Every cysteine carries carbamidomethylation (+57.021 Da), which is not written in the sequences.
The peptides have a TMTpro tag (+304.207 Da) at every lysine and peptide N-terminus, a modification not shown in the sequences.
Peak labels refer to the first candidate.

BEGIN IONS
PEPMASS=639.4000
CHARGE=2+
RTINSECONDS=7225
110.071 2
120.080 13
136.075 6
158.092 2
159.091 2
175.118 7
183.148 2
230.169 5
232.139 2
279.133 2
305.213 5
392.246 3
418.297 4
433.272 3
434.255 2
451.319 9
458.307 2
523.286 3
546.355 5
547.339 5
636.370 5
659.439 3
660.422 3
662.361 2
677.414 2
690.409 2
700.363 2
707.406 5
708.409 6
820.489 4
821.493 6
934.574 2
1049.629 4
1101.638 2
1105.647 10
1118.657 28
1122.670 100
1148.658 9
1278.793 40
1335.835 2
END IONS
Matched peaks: y1 (175.118); y2 (232.139); y4 (458.307); b1 (392.246); b2 (523.286); b3 (636.370); b4 (707.406); b5 (820.489); y1-17 (158.092); tag ion (305.213)
Candidate: SMLALLLGR
Match confidence: 90%
Chemical formula: C51[13C]7H105N13[15N]2O14S | Mass error: -0.6 ppm | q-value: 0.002 | Precursor neutral mass: 1276.785 Da | Order not shown by the fragments: none

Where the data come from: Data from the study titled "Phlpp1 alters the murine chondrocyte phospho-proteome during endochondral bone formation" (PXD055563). Species of origin: Mus musculus. Sample conditions: material: chondrocytes; extract: total protein (unenriched); fraction: 09. The digesting enzyme was trypsin. The peptides were measured on Orbitrap Fusion Lumos.